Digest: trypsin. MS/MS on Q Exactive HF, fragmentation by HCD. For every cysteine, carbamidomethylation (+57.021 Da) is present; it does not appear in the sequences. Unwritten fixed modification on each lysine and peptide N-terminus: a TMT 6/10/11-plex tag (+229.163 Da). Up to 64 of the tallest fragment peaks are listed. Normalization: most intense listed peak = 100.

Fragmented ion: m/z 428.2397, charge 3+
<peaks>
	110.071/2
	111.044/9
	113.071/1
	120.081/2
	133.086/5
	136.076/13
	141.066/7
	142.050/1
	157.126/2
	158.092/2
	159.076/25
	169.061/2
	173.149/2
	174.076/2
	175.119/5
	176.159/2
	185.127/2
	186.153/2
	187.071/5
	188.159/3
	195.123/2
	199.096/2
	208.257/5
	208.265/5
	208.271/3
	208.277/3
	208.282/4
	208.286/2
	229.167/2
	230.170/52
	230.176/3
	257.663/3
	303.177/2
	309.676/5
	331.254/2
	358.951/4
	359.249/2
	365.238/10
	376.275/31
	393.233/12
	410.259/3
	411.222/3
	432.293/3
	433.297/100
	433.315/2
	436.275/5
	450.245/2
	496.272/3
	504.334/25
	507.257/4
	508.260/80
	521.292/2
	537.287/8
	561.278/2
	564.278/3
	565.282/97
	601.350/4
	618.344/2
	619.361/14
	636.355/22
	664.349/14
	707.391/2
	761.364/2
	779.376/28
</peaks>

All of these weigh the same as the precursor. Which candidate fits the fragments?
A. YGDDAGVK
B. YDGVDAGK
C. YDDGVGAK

Result: B, YDGVDAGK.

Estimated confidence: 99%
Peak annotations: 376.275 [y1] | 433.297 [y2] | 504.334 [y3] | 619.361 [y4] | 393.233 [b1] | 508.260 [b2] | 565.282 [b3] | 664.349 [b4] | 779.376 [b5] | 359.249 [y1-17] | 601.350 [y4-18] | 761.364 [b5-18] | 365.238 [a1] | 537.287 [a3] | 636.355 [a4] | 159.076 [int. DA-28] | 187.071 [int. DA] | 136.076 [Y immonium] | 230.170 [cleaved tag]